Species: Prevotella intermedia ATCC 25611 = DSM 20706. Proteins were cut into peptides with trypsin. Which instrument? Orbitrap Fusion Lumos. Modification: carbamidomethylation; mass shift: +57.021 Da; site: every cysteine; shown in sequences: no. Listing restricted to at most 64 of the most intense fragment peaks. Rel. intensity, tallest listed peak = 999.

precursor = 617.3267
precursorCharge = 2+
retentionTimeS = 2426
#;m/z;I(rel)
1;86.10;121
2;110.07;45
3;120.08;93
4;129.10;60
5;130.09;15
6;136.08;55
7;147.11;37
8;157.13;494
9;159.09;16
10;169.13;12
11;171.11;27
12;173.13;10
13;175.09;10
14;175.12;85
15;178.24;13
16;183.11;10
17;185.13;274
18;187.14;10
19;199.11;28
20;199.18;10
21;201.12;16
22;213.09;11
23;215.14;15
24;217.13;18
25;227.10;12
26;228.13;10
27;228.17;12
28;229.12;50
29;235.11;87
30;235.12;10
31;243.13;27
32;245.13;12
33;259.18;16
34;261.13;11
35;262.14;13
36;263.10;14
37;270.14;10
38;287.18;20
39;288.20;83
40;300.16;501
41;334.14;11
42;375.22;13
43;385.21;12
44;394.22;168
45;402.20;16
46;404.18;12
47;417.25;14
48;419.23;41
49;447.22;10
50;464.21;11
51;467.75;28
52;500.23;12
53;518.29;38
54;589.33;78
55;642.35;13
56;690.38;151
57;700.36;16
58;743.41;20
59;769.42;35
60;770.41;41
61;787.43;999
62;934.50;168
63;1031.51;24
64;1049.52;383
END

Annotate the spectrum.
175.12 is y1, 288.20 is y2, 417.25 is y3, 518.29 is y4, 589.33 is y5, 690.38 is y6, 787.43 is y7, 394.22 is y7++, 934.50 is y8, 467.75 is y8++, 1049.52 is y9, 185.13 is b2, 300.16 is b3, 447.22 is b4, 769.42 is y7-H2O, 770.41 is y7-NH3, 385.21 is y7-H2O++, 1031.51 is y9-H2O, 157.13 is a2, 419.23 is a4, 171.11 is int(PT-CO), 199.11 is int(PT), 201.12 is int(ID-CO), 215.14 is int(EL-CO), 217.13 is int(FP-CO), 229.12 is int(ID), 235.11 is int(DF-CO), 243.13 is int(EL), 245.13 is int(FP), 263.10 is int(DF), 270.14 is int(PTA), 500.23 is int(PTATE), 86.10 is imm(L/I), 120.08 is imm(F)

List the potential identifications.
  AIDFPTATELR (prob. 0.99)

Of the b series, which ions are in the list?
b2, b3 and b4.

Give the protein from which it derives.
UDP-N-acetylenolpyruvoylglucosamine reductase (murB, A0A2A6EDX8), residues 202 to 212.

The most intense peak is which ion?
Identity of m/z 787.43: y7 - the last 7 residues (PTATELR), charge 1+.